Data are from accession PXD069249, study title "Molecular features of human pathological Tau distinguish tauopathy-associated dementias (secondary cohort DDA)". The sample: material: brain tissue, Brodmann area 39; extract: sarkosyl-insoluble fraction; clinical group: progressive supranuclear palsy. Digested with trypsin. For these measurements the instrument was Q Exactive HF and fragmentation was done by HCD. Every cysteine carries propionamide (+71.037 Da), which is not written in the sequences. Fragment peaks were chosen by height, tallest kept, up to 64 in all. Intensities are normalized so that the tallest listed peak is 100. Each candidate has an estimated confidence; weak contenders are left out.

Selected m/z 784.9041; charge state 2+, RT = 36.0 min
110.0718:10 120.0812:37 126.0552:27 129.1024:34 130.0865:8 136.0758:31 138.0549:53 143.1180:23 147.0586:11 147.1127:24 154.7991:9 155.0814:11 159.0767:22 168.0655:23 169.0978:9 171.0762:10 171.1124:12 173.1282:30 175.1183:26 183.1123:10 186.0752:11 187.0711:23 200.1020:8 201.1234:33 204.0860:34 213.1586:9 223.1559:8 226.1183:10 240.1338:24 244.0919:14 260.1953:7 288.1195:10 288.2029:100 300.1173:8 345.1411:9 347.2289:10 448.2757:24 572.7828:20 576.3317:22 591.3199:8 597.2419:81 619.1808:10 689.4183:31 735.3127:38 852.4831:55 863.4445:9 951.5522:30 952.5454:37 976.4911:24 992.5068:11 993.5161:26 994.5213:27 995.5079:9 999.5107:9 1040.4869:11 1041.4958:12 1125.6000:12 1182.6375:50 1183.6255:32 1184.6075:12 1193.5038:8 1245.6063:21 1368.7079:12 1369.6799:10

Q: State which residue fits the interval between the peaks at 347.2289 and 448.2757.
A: The spacing of 101.0468 matches threonine (T), whose residue mass is 101.0477.

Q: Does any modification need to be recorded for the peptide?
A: Modifications to report: none.

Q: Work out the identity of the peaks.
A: 147.1127 -> y1 +K | 260.1953 -> y2 +L | 347.2289 -> y3 +S | 448.2757 -> y4 +T | 576.3317 -> y5 +Q | 689.4183 -> y6 +L | 852.4831 -> y7 +Y | 951.5522 -> y8 +V | 1125.6000 -> y9 +C | 201.1234 -> b2 +VT | 129.1024 -> y1-H2O | 130.0865 -> y1-NH3 | 183.1123 -> b2-H2O | 240.1338 -> b3-H2O | 173.1282 -> a2 | 244.0919 -> internal GEG | 288.1195 -> internal TGE | 345.1411 -> internal TGEG | 136.0758 -> immonium Y

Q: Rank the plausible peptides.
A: {"VTGEGCVYLQTSLK": "99%"}

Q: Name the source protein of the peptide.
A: Alpha-2-macroglobulin (A2M, P01023), residues 1316 to 1329; it is shared, with other genes numbering 1.

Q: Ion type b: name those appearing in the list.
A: b2.

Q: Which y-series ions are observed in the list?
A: y1, y2, y3, y4, y5, y6, y7, y8 and y9.

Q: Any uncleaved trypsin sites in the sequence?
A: Missed cleavages: none.